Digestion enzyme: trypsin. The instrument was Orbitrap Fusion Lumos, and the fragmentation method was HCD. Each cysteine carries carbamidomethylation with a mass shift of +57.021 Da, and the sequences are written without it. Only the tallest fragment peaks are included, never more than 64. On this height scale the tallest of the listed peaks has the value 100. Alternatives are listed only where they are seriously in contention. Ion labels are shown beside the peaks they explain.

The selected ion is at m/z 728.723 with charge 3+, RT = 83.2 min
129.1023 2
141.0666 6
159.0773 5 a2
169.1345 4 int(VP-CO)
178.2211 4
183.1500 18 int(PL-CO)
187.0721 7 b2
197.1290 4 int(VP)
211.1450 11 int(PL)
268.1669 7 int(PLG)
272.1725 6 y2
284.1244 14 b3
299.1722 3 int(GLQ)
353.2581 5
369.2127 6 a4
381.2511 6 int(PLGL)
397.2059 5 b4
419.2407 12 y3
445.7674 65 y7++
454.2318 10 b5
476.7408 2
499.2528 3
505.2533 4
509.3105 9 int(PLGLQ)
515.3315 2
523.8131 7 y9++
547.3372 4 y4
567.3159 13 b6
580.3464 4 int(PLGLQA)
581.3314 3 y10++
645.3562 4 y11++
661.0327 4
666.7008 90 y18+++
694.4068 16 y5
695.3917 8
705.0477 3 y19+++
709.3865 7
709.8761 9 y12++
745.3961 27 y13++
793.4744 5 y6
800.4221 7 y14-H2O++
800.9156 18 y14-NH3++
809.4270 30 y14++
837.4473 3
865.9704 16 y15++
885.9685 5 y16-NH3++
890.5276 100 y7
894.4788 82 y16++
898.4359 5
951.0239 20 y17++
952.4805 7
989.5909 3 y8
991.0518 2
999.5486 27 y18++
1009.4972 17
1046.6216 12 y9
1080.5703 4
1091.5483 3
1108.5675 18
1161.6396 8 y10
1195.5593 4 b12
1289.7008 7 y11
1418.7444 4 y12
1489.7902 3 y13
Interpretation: ADPLGLQAEQDGVPVFKFPR, 99%
Modified residues: none
Elemental formula: C100H154N26O29
Calculated monoisotopic mass: 2183.1375 Da
Intensity explained: 87%
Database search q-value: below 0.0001
Observed mass: 2183.147 Da
Residues the ladder does not order: P19-R20